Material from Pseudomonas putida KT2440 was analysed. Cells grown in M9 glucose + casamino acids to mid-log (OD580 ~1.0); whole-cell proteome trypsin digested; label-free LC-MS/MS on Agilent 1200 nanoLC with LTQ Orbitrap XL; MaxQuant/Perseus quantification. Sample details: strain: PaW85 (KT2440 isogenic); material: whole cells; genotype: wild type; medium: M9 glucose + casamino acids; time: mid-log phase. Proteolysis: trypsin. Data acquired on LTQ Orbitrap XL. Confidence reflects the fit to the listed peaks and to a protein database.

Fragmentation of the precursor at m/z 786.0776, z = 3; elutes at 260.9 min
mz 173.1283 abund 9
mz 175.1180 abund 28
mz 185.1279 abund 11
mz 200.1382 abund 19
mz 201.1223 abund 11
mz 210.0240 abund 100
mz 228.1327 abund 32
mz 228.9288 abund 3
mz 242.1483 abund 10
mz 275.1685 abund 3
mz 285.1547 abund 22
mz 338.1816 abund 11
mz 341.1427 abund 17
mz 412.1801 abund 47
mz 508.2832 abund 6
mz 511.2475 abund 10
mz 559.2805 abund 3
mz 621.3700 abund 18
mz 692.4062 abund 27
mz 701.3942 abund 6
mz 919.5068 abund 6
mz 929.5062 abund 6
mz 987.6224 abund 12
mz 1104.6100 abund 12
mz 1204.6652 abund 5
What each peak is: y1 = 175.12 | y2 = 338.18 | y4 = 508.28 | y5 = 621.37 | y6 = 692.41 | y10 = 1104.61 | b2 = 228.13 | b3 = 285.15 | a2 = 200.14 | internal SL-CO = 173.13 | internal LA = 185.13 | internal SL = 201.12
Putative peptide: NLGFFSTADSLVANNLALAVYR (0.90)
Theoretical neutral mass: 2355.2223 Da
Explained intensity: 47%
Cleavages seen: 8 of 21
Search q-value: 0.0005
Order taken from the database: N1-L2, F4-V12, A13-L16, A19-V20